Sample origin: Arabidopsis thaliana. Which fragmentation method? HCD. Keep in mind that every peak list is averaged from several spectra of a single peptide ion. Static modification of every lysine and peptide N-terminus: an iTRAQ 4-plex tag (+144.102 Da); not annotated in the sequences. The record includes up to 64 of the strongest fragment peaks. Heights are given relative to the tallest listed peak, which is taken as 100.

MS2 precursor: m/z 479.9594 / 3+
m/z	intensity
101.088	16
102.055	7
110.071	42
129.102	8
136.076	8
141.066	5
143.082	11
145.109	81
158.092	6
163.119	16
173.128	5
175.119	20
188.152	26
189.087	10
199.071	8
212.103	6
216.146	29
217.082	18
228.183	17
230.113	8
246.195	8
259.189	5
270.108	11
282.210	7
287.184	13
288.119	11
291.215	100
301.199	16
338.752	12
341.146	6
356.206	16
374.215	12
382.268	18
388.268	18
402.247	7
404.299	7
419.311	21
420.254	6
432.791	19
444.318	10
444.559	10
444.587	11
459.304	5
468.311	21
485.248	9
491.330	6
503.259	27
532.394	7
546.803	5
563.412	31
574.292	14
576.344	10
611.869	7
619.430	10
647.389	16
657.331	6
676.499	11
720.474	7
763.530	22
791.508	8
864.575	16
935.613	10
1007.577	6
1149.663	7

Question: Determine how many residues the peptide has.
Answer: 10 residues long.

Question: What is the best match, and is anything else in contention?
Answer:
- AASEATSLKK (confidence 99%)

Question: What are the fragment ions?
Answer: 102.055: imm(E), 145.109: whole tag, 188.152: a1, 189.087: internal TS, 199.071: internal SE-H2O, 216.146: b1, 217.082: internal SE, 259.189: a2, 270.108: internal ASE-H2O, 282.210: y2^2, 287.184: b2, 288.119: internal ASE, 291.215: y1, 338.752: y3^2, 356.206: b3-H2O, 374.215: b3, 382.268: y4^2, 432.791: y5^2, 459.304: y6-H2O^2, 468.311: y6^2, 485.248: b4-H2O, 503.259: b4, 563.412: y2, 574.292: b5, 576.344: y8^2, 611.869: y9^2, 657.331: b6-H2O, 676.499: y3, 763.530: y4, 864.575: y5, 935.613: y6

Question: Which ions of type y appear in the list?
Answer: y1, y2, y3, y4, y5, y6, y8 and y9.

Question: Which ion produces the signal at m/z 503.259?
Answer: That's b4 at m/z 503.259, in other words the first 4 residues (AASE), charge 1+.